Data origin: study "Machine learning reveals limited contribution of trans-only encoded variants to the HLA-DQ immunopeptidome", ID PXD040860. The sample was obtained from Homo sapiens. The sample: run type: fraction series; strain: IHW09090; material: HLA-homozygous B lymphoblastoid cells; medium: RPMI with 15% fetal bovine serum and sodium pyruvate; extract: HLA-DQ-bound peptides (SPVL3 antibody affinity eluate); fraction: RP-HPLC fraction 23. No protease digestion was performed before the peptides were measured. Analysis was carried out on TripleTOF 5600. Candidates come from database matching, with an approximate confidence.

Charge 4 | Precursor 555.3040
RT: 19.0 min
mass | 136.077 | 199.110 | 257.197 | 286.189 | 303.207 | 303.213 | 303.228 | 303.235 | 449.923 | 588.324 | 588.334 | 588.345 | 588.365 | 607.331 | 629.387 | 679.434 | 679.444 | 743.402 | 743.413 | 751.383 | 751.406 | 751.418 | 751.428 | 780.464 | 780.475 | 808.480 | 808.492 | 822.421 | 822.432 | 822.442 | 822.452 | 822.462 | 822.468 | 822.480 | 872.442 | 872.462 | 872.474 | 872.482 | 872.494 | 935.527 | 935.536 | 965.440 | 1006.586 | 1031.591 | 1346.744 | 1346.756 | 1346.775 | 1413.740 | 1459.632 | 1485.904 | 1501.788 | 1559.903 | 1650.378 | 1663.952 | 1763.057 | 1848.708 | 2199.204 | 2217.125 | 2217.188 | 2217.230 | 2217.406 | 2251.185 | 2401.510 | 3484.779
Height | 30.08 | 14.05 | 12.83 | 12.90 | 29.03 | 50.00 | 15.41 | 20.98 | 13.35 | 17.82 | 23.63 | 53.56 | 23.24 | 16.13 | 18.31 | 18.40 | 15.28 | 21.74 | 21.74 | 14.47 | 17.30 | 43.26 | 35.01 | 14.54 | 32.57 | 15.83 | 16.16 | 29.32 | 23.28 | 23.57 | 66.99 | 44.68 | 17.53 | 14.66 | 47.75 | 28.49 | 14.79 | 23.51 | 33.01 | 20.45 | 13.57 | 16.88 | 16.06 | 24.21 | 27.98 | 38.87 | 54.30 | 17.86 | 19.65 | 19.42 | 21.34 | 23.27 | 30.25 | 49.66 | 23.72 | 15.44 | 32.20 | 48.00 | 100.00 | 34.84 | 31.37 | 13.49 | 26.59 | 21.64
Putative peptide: VM(+15.99)RIINEPTAAAIAYGLDKR, probability 0.90
PTMs: oxidation on M2; Elemental formula: C97H164N28O29S; Precursor error: -3.2 ppm; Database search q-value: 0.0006; Measured neutral mass: 2217.187 Da; Order not shown by the fragments: V1-N6, P8-A12, G16-D18, K19-R20
Fragment ions:
| m/z | ion |
|---|---|
| 588.345 | y5 |
| 303.213 | y2 |
| 136.077 | imm(Y) |
| 872.462 | b7 |
| 1346.744 | y13 |
| 822.442 | y7 |
| 743.413 | b6 |
| 935.527 | y8 |
| 751.406 | y6 |
| 286.189 | y2-17 |